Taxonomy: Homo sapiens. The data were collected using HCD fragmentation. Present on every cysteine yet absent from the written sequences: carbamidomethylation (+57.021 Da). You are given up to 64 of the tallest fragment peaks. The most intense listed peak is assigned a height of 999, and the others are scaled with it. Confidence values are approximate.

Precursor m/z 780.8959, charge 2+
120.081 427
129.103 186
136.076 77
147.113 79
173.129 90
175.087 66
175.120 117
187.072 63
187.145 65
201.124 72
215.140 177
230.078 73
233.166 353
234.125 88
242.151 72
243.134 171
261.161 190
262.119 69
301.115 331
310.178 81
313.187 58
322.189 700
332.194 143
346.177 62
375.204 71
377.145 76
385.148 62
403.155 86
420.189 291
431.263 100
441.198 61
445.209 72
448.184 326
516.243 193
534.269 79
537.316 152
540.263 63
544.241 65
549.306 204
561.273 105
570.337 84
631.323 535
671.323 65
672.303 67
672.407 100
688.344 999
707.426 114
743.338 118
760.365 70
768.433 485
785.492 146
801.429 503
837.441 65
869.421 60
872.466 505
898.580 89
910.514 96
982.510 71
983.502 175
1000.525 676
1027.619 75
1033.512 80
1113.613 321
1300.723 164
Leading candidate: ADNFIQALGPPDFR [99%]
Modifications: none
Chemical formula: C71H105N19O21
Precursor mass error: +2.6 ppm
Explained intensity: 67%
Backbone bonds with an ion: 11 of 13
Protein match: Leucine-rich repeat and fibronectin type-III domain-containing protein 4 (LRFN4, Q6PJG9)
Residues whose order the peaks leave open: A1-D2, P11-D12
Assigned peaks: 688.344 = y6, 322.189 = y2, 1000.525 = y9, 631.323 = y5, 872.466 = y8, 801.429 = y7, 120.081 = immonium F, 233.166 = int FI-CO, 301.115 = b3, 448.184 = b4, 1113.613 = y10, 420.189 = y3-NH3, 261.161 = int FI, 983.502 = y9-NH3, 743.338 = b7-NH3, 175.120 = y1, 561.273 = b5, 234.125 = int NF-CO, 534.269 = y4, 377.145 = int DNF, 230.078 = int DN, 242.151 = int IQ, 982.510 = y9-H2O, 375.204 = int NFI, 760.365 = b7, 262.119 = int NF, 672.303 = b6-NH3, 544.241 = b5-NH3, 671.323 = b6-H2O, 187.072 = b2, 313.187 = int IQA